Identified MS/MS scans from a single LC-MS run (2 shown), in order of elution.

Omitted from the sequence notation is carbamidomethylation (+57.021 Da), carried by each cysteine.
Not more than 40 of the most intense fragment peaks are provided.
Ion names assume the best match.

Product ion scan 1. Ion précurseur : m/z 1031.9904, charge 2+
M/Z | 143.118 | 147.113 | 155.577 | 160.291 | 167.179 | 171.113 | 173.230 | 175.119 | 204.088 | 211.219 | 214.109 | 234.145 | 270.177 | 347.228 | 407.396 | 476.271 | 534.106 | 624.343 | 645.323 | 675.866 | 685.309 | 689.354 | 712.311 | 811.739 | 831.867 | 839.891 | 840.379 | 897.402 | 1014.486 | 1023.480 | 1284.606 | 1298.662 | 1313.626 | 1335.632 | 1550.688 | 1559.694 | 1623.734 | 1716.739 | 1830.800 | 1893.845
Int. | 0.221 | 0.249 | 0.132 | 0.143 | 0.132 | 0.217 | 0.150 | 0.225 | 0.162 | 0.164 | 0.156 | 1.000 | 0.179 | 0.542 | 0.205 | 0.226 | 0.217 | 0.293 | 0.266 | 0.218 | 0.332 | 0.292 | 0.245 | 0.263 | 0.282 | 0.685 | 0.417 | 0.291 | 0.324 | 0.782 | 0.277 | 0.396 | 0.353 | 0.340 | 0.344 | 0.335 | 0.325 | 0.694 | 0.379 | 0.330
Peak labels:
- 143.118: a2
- 147.113: y1
- 171.113: b2
- 234.145: y2
- 270.177: b3
- 347.228: y3
- 645.323: y5
- 839.891: y14^2+
- 897.402: y15^2+
- 1023.480: parent-NH3^2+
- 1335.632: y11
- 1550.688: y13
- 1716.739: b15
Candidate: GIVDQSQQAYQEAFEISK, carrying a sodium ion in place of a proton (+21.982 Da) at an undetermined site - 0.90

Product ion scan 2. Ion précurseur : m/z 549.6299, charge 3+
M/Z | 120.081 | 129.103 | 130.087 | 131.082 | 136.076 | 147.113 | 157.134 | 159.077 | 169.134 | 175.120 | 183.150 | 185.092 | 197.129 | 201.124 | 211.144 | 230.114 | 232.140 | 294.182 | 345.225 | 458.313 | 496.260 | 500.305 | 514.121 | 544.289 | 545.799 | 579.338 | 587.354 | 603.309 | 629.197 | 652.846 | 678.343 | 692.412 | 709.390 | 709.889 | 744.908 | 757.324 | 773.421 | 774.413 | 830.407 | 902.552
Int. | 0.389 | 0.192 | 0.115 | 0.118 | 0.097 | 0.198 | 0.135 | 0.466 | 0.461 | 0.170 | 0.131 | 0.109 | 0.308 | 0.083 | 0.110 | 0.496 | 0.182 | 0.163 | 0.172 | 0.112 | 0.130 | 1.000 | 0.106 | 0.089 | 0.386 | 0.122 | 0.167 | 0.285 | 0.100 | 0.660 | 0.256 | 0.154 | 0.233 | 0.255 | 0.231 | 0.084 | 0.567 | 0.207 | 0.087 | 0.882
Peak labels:
- 131.082: a2
- 159.077: b2
- 169.134: int VP-CO
- 175.120: y1
- 197.129: int VP
- 230.114: b3
- 232.140: y2
- 294.182: y5^2+
- 345.225: y3
- 458.313: y4
- 496.260: y9^2+
- 545.799: y10^2+
- 587.354: y5
- 603.309: y11^2+
- 652.846: y12^2+
- 709.390: y13^2+
- 709.889: y13^2+ isotope
- 744.908: y14^2+
- 773.421: y15^2+
Candidate: TGAIVDVPVGEELLGR, carrying a sodium ion in place of a proton (+21.982 Da) at an undetermined site - 0.90

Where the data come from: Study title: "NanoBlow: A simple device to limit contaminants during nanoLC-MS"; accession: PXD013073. Material from Mus musculus was analysed. The study tests a simple gas-curtain device (NanoBlow) that keeps contaminant ions out of the mass spectrometer inlet during nanoLC-MS. A mouse brain tryptic digest was injected repeatedly at two peptide loads to follow contaminant build-up and peptide identifications over many injections. Sample conditions: material: brain tryptic digest; dose: 100 ng peptide injected. The protease used was trypsin. Instrument: Q Exactive (fragmentation by HCD).